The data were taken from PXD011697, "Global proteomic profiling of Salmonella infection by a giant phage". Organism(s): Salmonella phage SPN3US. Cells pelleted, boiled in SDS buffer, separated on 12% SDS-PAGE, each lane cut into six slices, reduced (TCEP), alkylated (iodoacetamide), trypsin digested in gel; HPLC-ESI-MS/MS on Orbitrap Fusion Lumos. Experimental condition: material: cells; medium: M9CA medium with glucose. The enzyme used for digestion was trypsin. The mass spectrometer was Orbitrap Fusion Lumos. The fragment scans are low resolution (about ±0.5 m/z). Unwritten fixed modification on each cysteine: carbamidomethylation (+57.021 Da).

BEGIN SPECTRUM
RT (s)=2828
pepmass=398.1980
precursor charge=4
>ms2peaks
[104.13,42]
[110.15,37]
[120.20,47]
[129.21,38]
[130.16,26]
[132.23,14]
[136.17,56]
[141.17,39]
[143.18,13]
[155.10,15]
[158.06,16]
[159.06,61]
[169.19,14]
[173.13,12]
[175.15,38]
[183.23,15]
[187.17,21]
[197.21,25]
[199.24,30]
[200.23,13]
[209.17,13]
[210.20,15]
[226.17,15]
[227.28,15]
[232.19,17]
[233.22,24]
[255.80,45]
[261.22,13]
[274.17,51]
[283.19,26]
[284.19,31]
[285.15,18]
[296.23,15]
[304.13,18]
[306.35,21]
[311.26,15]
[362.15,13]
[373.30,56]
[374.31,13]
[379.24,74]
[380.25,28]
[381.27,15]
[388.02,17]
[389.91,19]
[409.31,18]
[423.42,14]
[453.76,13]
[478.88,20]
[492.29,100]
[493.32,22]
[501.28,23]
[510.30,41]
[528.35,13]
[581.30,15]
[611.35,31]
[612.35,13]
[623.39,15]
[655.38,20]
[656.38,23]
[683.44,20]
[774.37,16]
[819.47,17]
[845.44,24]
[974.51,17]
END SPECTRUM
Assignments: 492.29 y4-H2O; 159.06 imm W; 373.30 y3 or b6^2; 136.17 imm Y; 274.17 y2; 255.80 y4^2; 510.30 y4; 175.15 y1; 110.15 imm H; 611.35 y5; 845.44 y7; 306.35 y5^2; 388.02 y6^2; 974.51 y8; 158.06 y1-NH3; 774.37 y6; 423.42 y7^2; 612.35 y5 M+1
Sequences that fit: {"ADWDKEAYTHVVR": 0.99}
Molecular formula: C71H104N20O22
Theoretical neutral mass: 1588.7634 Da
Matched intensity: 40%
Cleavages seen: 7 of 12
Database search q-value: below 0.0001
Neutral mass: 1588.763 Da
Residues whose order the peaks leave open: A1-K5, H10-V11